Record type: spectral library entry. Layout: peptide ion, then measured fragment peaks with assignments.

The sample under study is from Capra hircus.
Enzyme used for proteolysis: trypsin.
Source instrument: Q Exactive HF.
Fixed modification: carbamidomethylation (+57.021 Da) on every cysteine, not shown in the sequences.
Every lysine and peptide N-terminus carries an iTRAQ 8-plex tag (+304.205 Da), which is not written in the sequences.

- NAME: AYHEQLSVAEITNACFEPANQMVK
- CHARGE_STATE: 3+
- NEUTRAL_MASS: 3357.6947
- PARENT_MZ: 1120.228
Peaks
133.0433  14 <C(cam) immonium>,
138.0548  27,
145.1005  13,
147.1096  24,
169.0955  13 <internal-PA>,
171.1649  16,
201.1833  26,
219.1931  19,
223.2014  17,
227.4191  71,
283.1427  14,
305.2086  22 <tag ion>,
376.2454  27 <b1>,
403.2094  13 <b4(2+)>,
411.2035  17,
451.3152  63 <y1>,
467.2408  93 <b5(2+)>,
509.7855  20,
523.7802  46 <b6(2+)>,
539.3112  32 <b2>,
550.3809  28 <y2>,
558.2875  100 <b7-18(2+)>,
567.3029  56 <b7(2+)>,
567.7880  16,
607.8294  48 <b8-18(2+)>,
608.3237  14 <b8-17(2+)>,
616.8286  15 <b8(2+)>,
652.3539  38 <b9(2+)>,
676.3687  27 <b3>,
681.4221  22 <y3>,
716.8768  19 <b10(2+)>,
717.3718  22 <b10(2+) M+1>,
805.4090  34 <b4>,
905.4810  13,
933.4703  23 <b5>,
1046.5525  24 <b6>,
1091.6127  37 <y7>,
1115.5822  20 <b7-18>,
1214.6489  17 <b8-18>,
2886.4026  22
$$$$
ID confidence: 0.99